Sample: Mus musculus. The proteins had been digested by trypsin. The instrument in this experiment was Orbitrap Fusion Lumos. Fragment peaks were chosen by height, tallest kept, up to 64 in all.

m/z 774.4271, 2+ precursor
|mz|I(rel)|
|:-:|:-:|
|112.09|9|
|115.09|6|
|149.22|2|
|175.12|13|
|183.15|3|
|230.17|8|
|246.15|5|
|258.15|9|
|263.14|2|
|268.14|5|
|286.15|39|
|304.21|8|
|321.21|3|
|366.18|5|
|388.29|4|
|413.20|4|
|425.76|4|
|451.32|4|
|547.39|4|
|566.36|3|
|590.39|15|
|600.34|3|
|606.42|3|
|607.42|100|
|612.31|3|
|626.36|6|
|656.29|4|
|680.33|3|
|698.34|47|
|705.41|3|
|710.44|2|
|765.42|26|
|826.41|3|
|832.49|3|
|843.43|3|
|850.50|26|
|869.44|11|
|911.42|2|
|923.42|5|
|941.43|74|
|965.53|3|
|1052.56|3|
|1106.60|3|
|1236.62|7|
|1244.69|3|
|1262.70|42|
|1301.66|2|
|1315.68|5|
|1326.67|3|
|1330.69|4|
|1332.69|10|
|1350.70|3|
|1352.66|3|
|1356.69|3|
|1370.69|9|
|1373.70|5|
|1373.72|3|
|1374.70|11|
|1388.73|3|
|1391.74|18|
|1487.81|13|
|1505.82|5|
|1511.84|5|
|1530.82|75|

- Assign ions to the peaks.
  175.12 [y1], 607.42 [y2], 850.50 [y4], 965.53 [y5], 1052.56 [y6], 1262.70 [y8], 286.15 [b2], 698.34 [b6], 826.41 [b7], 941.43 [b8], 1373.72 [b9], 590.39 [y2-NH3], 705.41 [y3-NH3], 832.49 [y4-H2O], 1244.69 [y8-H2O], 268.14 [b2-H2O], 366.18 [b3-NH3], 680.33 [b6-H2O], 923.42 [b8-H2O], 258.15 [a2], 765.42 [p-H2O++], 413.20 [int PLSD], 656.29 [int PLSDQD], 112.09 [imm. R-NH3]

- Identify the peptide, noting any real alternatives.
  (ac)-SRPLSDQDK(tmtpro)R (prob. 99%)

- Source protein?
  Glycogen phosphorylase, muscle form (Pygm, Q9WUB3), residues 2 to 11.

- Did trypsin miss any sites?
  The count is 1, after K9.